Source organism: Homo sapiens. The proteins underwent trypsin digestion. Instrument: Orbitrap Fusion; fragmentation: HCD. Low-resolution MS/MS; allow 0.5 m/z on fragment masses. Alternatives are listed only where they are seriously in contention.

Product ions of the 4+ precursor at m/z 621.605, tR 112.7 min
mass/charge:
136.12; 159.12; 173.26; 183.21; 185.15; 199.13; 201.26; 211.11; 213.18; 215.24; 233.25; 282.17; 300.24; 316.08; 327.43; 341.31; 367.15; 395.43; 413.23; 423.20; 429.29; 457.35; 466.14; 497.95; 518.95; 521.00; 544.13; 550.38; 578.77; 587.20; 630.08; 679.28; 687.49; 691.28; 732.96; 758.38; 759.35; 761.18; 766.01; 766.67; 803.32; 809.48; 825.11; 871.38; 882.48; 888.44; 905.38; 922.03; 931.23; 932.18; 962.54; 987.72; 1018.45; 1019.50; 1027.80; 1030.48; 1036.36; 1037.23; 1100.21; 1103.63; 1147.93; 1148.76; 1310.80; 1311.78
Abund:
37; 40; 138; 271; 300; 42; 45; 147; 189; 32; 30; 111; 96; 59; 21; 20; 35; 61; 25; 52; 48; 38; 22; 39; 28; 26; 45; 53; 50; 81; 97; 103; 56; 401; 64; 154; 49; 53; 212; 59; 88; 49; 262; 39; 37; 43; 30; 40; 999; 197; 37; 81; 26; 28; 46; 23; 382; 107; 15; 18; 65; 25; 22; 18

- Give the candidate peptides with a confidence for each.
  VLSLPLPDPLKYYLLYYREK
How sure: 99%
Next best: none in contention

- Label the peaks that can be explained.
  immonium Y 136.12, a2 185.15, b2 213.18, b3-H2O 282.17, b3 300.24, b4 413.23, b11²⁺ 587.20, y16³⁺ 691.28, y5 758.38, y5 isotope 759.35, y12²⁺ 825.11, y6 871.38, y13²⁺ 882.48, y14-H2O²⁺ 922.03, y14²⁺ 931.23, y15²⁺ 987.72, y16²⁺ 1036.36, y9 1310.80, y9 isotope 1311.78

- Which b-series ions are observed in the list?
  b2, b3, b4 and b11.

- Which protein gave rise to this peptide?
  Protein-L-isoaspartate O-methyltransferase domain-containing protein 2 (PCMTD2, Q9NV79), residues 342 to 361.